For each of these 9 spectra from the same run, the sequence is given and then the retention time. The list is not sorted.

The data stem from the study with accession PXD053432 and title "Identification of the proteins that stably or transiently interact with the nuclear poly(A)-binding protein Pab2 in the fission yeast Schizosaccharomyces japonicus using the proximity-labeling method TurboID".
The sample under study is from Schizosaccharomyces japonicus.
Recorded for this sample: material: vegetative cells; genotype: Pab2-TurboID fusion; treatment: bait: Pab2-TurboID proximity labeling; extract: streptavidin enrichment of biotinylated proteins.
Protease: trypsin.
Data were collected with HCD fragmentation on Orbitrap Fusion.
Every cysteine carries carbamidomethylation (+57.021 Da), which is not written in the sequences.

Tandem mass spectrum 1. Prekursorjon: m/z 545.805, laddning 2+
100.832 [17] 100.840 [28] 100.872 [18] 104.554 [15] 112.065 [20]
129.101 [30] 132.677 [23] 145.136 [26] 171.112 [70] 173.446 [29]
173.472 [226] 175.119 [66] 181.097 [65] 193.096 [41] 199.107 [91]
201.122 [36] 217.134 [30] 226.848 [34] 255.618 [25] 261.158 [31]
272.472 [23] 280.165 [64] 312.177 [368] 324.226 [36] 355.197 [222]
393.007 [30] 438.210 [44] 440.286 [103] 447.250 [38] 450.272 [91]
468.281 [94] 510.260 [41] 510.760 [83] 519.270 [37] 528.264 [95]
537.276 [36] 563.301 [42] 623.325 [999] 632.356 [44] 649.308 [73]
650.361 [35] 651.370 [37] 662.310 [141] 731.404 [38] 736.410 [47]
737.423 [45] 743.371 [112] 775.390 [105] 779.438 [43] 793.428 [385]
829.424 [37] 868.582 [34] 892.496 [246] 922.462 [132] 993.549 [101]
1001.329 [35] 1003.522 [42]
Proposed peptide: PTVGIPVDHR [firm, 99%]
Peak annotations: 171.112 [a(2)], 175.119 [y(1)], 181.097 [b(2)-H2O], 199.107 [b(2)], 201.122 [TV internal], 280.165 [b(3)-H2O], 312.177 [y(2)], 355.197 [b(4)], 440.286 [a(5)], 450.272 [b(5)-H2O], 468.281 [b(5)], 623.325 [y(5)], 736.410 [y(6)], 779.438 [b(8)], 793.428 [y(7)], 892.496 [y(8)], 993.549 [y(9)]
RT: 29.9 min

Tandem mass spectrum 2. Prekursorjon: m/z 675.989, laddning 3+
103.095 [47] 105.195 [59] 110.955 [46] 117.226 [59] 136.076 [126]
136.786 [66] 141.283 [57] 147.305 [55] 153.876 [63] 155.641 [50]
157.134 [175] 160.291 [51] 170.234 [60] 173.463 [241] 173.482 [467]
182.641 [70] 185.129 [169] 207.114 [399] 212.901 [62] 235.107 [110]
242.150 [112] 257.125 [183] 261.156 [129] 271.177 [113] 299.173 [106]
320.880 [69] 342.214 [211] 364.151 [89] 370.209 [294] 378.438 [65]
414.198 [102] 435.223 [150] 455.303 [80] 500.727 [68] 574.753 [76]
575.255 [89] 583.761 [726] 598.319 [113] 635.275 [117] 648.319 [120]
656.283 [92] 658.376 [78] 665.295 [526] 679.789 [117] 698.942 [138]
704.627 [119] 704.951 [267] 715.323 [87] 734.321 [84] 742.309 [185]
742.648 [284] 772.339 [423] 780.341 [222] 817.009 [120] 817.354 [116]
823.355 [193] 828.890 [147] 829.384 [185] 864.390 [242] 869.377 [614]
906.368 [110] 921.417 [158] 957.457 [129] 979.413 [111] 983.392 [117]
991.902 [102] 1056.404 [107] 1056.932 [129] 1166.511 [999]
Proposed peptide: IAGGAIDVYPAEPHSN[+0.9840]GDNK [good, 90%]
Peak annotations: 136.076 [Imm-Y], 157.134 [a(2)], 185.129 [b(2)], 242.150 [b(3)], 257.125 [AGGA internal], 261.156 [y(2)], 271.177 [a(4)], 299.173 [b(4)], 342.214 [a(5)], 370.209 [b(5)], 574.753 [y(11)-H2O 2+], 575.255 [y(11)-NH3 2+], 583.761 [y(11) 2+], 598.319 [b(7)], 635.275 [y(6)], 656.283 [y(12)-H2O 2+], 665.295 [y(12) 2+], 772.339 [y(14) 2+], 828.890 [y(15) 2+], 829.384 [y(15) 2+ 13C], 864.390 [y(16) 2+], 869.377 [y(8)], 921.417 [y(18) 2+], 1166.511 [y(11)]
RT: 32.0 min

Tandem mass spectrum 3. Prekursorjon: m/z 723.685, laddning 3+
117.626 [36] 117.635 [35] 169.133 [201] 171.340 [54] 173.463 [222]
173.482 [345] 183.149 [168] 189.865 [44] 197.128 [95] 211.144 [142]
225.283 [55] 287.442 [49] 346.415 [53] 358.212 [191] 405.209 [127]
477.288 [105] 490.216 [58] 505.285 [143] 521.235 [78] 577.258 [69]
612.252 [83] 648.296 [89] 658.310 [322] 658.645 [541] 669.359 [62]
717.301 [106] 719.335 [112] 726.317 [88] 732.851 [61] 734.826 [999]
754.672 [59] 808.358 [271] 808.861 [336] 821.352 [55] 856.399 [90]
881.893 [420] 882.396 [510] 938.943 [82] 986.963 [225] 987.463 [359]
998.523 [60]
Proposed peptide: PVPIFFPQSDNAHAAGN[+0.9840]GSNK [good, 95%]
Peak annotations: 169.133 [a(2)], 197.128 [b(2)], 358.212 [PIF internal], 405.209 [y(4)], 505.285 [PIFF internal], 521.235 [y(11) 2+], 577.258 [y(6)], 648.296 [y(7)], 658.310 [y(19) 3+], 658.645 [y(19) 3+ 13C], 719.335 [y(8)], 726.317 [y(15)-NH3 2+], 734.826 [y(15) 2+], 808.358 [y(16) 2+], 808.861 [y(16) 2+ 13C], 856.399 [y(9)], 881.893 [y(17) 2+], 882.396 [y(17) 2+ 13C], 986.963 [y(19) 2+], 987.463 [y(19) 2+ 13C]
RT: 42.3 min

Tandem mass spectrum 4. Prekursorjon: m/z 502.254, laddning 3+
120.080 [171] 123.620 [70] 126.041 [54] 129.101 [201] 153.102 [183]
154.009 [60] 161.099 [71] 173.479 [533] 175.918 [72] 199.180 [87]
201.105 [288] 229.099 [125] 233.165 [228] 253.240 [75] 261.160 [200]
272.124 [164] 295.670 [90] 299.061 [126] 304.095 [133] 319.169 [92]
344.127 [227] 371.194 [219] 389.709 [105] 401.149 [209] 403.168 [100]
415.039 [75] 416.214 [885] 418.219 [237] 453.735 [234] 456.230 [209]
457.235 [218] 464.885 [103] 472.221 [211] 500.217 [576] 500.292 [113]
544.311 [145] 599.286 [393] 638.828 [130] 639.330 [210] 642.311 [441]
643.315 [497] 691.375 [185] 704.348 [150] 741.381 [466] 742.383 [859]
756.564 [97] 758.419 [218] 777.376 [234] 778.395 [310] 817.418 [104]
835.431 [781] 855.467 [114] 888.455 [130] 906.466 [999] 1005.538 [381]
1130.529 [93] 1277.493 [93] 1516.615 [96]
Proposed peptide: PMDGVVAGSFKPGDK [firm, 99%]
Peak annotations: 120.080 [Imm-F], 129.101 [y(1)-H2O], 201.105 [a(2)], 229.099 [b(2)], 272.124 [DGV internal], 304.095 [MDG internal], 344.127 [b(3)], 371.194 [DGVV internal], 389.709 [y(7) 2+], 401.149 [b(4)], 416.214 [y(4)], 418.219 [y(8) 2+], 453.735 [y(9) 2+], 472.221 [a(5)], 500.217 [b(5)], 544.311 [y(5)], 599.286 [b(6)], 638.828 [y(13) 2+], 691.375 [y(6)], 704.348 [y(14) 2+], 817.418 [y(8)-H2O], 835.431 [y(8)], 888.455 [y(9)-H2O], 906.466 [y(9)], 1005.538 [y(10)]
RT: 30.5 min

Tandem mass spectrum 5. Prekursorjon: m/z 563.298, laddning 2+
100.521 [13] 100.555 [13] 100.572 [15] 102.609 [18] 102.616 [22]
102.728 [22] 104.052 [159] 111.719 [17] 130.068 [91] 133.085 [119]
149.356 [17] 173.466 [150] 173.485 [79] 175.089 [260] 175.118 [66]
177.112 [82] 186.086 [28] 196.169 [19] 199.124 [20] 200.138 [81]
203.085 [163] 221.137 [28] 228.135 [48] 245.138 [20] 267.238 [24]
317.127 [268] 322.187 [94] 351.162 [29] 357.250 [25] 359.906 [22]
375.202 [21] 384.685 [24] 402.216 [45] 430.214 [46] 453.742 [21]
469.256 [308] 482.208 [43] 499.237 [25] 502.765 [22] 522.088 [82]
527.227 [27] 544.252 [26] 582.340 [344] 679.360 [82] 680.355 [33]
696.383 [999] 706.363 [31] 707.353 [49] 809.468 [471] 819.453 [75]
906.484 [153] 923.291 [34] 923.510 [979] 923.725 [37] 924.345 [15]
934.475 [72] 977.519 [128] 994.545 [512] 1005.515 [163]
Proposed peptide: MANLNLFFR [firm, 99%]
Peak annotations: 104.052 [Imm-M], 175.089 [a(2)], 175.118 [y(1)], 186.086 [AN internal], 200.138 [NL-CO internal], 203.085 [b(2)], 228.135 [NL internal], 317.127 [b(3)], 322.187 [y(2)], 375.202 [NLF internal], 402.216 [a(4)], 430.214 [b(4)], 453.742 [y(7)-NH3 2+], 469.256 [y(3)], 527.227 [b(5)-NH3], 544.252 [b(5)], 582.340 [y(4)], 679.360 [y(5)-NH3], 696.383 [y(5)], 809.468 [y(6)], 906.484 [y(7)-NH3], 923.510 [y(7)], 977.519 [y(8)-NH3], 994.545 [y(8)]
RT: 54.4 min

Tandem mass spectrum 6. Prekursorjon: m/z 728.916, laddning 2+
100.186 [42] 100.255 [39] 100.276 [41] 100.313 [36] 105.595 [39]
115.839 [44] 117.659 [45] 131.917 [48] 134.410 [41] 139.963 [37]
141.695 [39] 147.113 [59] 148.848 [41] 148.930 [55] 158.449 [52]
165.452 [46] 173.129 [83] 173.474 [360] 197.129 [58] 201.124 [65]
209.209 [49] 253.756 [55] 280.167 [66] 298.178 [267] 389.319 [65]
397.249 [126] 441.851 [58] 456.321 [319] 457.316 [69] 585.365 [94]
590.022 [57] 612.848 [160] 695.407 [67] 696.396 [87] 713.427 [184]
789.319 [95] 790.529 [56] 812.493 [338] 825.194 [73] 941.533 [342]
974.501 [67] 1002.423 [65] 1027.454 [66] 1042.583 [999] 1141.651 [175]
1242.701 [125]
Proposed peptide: LTTVTEVQEPLVK [firm, 99%]
Peak annotations: 147.113 [y(1)], 173.129 [TV-CO internal], 197.129 [b(2)-H2O], 201.124 [TV internal], 298.178 [b(3)-H2O], 397.249 [b(4)-H2O], 456.321 [y(4)], 585.365 [y(5)], 612.848 [y(11)-H2O 2+], 695.407 [y(6)-H2O], 696.396 [y(6)-NH3], 713.427 [y(6)], 812.493 [y(7)], 941.533 [y(8)], 1042.583 [y(9)], 1141.651 [y(10)], 1242.701 [y(11)]
RT: 36.1 min

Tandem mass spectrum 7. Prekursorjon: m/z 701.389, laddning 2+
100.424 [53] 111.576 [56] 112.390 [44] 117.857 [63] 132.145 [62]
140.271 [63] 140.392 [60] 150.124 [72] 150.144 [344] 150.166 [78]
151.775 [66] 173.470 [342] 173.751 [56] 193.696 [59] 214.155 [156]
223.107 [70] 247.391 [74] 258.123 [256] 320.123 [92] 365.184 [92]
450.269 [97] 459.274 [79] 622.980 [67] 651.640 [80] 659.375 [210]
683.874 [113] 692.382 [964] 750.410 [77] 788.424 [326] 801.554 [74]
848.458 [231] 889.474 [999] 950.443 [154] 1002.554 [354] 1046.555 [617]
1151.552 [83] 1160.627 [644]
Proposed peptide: QIGTITESLNAVR [firm, 99%]
Peak annotations: 214.155 [a(2)], 659.375 [y(6)], 692.382 [prec-H2O 2+], 788.424 [y(7)], 889.474 [y(8)], 1002.554 [y(9)], 1160.627 [y(11)]
RT: 40.3 min

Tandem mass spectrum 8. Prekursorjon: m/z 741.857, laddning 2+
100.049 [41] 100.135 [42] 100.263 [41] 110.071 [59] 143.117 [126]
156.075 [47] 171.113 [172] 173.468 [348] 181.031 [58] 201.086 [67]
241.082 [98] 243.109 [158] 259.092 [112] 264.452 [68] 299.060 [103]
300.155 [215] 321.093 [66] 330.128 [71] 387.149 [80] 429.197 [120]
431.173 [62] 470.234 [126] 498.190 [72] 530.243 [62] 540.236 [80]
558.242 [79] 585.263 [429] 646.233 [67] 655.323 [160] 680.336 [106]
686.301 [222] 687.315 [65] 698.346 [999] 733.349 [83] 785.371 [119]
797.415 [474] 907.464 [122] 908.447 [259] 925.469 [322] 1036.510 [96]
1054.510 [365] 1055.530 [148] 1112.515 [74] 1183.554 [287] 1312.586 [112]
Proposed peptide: VAEEEQVLDNLHS [firm, 99%]
Peak annotations: 110.071 [Imm-H], 143.117 [a(2)], 171.113 [b(2)], 201.086 [AE internal], 241.082 [EE-H2O internal], 243.109 [y(2)], 259.092 [EE internal], 300.155 [b(3)], 330.128 [AEE internal], 387.149 [EEQ internal], 429.197 [b(4)], 470.234 [y(4)], 530.243 [a(5)], 540.236 [b(5)-H2O], 558.242 [b(5)], 585.263 [y(5)], 680.336 [y(6)-H2O], 686.301 [b(6)], 698.346 [y(6)], 733.349 [prec-NH3 2+], 785.371 [b(7)], 797.415 [y(7)], 907.464 [y(8)-H2O], 908.447 [y(8)-NH3], 925.469 [y(8)], 1036.510 [y(9)-H2O], 1054.510 [y(9)], 1183.554 [y(10)], 1312.586 [y(11)]
RT: 38.7 min

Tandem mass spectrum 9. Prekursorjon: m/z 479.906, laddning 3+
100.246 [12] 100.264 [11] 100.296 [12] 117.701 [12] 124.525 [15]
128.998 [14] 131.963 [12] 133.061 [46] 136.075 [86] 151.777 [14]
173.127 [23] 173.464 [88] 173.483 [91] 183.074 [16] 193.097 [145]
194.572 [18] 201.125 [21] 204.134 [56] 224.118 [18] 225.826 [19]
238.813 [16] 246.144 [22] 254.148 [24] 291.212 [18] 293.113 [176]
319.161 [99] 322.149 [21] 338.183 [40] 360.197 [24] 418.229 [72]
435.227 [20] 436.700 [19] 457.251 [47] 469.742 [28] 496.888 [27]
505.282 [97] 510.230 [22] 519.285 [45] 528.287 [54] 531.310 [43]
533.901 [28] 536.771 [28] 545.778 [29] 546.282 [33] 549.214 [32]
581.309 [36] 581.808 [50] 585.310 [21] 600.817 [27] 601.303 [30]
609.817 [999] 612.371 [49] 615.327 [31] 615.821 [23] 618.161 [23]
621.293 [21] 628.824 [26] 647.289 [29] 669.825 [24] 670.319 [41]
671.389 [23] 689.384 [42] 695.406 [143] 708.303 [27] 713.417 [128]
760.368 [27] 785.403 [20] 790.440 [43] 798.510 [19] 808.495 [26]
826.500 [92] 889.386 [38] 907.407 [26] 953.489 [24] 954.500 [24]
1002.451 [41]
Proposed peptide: VTM[+15.9949]HYTGTLVN[+0.9840]GK [firm, 99%]
Peak annotations: 136.075 [Imm-Y], 173.127 [a(2)], 201.125 [b(2)], 204.134 [y(2)], 319.161 [y(3)], 418.229 [y(4)], 531.310 [y(5)], 536.771 [y(10)-H2O 2+], 545.778 [y(10) 2+], 546.282 [y(10) 2+ 13C], 615.327 [y(6)-NH3], 669.825 [y(12) 2+], 689.384 [y(7)], 790.440 [y(8)], 889.386 [b(8)-H2O], 907.407 [b(8)], 953.489 [y(9)], 954.500 [y(9) 13C]
RT: 21.1 min